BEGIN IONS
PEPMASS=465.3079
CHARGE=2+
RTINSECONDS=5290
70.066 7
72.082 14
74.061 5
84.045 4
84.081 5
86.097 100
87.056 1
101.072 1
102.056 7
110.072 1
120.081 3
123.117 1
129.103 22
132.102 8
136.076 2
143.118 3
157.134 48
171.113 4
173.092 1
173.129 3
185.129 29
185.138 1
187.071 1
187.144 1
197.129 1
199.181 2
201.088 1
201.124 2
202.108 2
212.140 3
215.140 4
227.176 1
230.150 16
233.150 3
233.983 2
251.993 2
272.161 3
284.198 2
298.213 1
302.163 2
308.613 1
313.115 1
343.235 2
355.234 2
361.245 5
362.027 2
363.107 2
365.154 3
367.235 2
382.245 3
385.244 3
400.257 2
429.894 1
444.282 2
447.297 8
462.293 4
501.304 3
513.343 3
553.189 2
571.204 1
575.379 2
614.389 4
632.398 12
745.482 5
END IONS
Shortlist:
#1 ALLGLTKTL [99%]
Species: Homo sapiens
Measured neutral mass: 928.601 Da
Assigned peaks:
74.061 → Imm-T
84.081 → Imm-K-NH3
86.097 → Imm-L/I
132.102 → y1
143.118 → int(LG-CO)
157.134 → a2
171.113 → int(LG)
185.129 → b2
199.181 → int(LL-CO)
212.140 → int(TK-H2O)
215.140 → y2-H2O
227.176 → int(LL)
230.150 → int(TK)
233.150 → y2
272.161 → int(GLT)
284.198 → int(LLG)
298.213 → b3
343.235 → y3-H2O
355.234 → b4
361.245 → y3
385.244 → int(LGLT)
400.257 → int(GLTK)
444.282 → y4-H2O
462.293 → y4
575.379 → y5
614.389 → y6-H2O
632.398 → y6
745.482 → y7

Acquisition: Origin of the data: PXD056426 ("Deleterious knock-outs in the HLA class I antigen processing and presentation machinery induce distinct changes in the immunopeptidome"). In terms of species, the sample is from Homo sapiens. Recorded for this sample: strain: HAP1; material: cultured cells; extract: HLA class I immunopeptides (W6/32 immunoprecipitation). Measurement was carried out with no protease digestion. How were the spectra acquired? On Q Exactive HF, using HCD.